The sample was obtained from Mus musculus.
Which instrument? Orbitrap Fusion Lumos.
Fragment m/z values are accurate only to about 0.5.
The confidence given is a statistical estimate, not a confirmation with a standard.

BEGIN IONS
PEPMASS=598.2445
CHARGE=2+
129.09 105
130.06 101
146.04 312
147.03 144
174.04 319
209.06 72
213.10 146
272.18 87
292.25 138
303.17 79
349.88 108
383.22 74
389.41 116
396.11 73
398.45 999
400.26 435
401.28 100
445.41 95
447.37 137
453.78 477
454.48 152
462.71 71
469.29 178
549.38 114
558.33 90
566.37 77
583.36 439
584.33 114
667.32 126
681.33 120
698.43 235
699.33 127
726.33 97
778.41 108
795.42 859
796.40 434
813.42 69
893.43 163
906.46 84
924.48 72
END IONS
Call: (ac)-MEPDNS(ph)PRK, probability 0.99
Mods: acetylation on the N-terminus and phosphorylation on S6
Monoisotopic mass: 1194.4740 Da
Share of listed intensity explained: 50%
Organism: Mus musculus
Observed mass: 1194.474 Da
Order taken from the database: P3-D4, N5-K9
Fragment matches: 129.09 y1-H2O | 146.04 a1 | 174.04 b1 | 292.25 y5-H3PO4²⁺ | 349.88 y6-H3PO4²⁺ | 400.26 y3 or b3 | 447.37 y7²⁺ | 462.71 y8-H3PO4²⁺ | 469.29 y4-H3PO4 | 583.36 y5-H3PO4 | 584.33 y5-H3PO4 M+1 | 681.33 y5 | 698.43 y6-H3PO4 or b6-H3PO4 | 778.41 y6-H2O or b6-H2O | 795.42 y7-H3PO4 or b7-H3PO4 | 893.43 y7 or b7 | 924.48 y8-H3PO4